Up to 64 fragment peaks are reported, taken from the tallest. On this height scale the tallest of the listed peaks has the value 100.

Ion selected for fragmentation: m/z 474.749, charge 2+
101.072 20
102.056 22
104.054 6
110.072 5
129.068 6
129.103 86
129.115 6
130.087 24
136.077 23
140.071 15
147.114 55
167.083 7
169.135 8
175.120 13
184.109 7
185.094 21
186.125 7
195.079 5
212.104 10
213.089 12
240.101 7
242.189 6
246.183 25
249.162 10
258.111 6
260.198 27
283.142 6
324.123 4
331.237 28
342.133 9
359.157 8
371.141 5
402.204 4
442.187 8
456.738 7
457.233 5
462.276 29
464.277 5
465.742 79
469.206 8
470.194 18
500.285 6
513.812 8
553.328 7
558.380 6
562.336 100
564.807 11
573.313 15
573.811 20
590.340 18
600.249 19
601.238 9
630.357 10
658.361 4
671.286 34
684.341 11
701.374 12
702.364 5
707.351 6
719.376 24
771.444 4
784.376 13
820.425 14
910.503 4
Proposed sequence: QTEQMALK
Probability correct: 99%
Formula: C39H69N11O14S | Share of listed intensity explained: 61% | Order not shown by the fragments: none
Peak identities:
147.114 → y1
260.198 → y2
331.237 → y3
462.276 → y4
590.340 → y5
719.376 → y6
820.425 → y7
359.157 → b3
129.103 → y1-H2O
130.087 → y1-NH3
242.189 → y2-H2O
573.313 → y5-NH3
701.374 → y6-H2O
402.204 → y7-NH3 2+
212.104 → b2-H2O
213.089 → b2-NH3
342.133 → b3-NH3
469.206 → b4-H2O
470.194 → b4-NH3
600.249 → b5-H2O
601.238 → b5-NH3
671.286 → b6-H2O
784.376 → b7-H2O
101.072 → a1
465.742 → precursor-H2O 2+
240.101 → int. EQ-H2O
258.111 → int. EQ
102.056 → imm(E)
104.054 → imm(M)

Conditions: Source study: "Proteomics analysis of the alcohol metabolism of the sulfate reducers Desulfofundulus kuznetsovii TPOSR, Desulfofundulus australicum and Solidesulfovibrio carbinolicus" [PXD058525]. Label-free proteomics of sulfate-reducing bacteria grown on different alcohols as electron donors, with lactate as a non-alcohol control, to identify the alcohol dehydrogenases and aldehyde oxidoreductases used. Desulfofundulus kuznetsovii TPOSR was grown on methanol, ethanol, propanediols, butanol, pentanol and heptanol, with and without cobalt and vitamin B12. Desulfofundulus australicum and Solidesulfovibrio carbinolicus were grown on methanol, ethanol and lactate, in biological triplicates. Sample details: material: cells; genotype: wild type; treatment: electron donor: ethanol; dose: 20 mM; medium: sulfate basal medium with cobalt and vitamin B12; time: mid-exponential phase. Peptides were produced with trypsin as the protease. Fragmentation was carried out by HCD, with Orbitrap Exploris 480 as the instrument.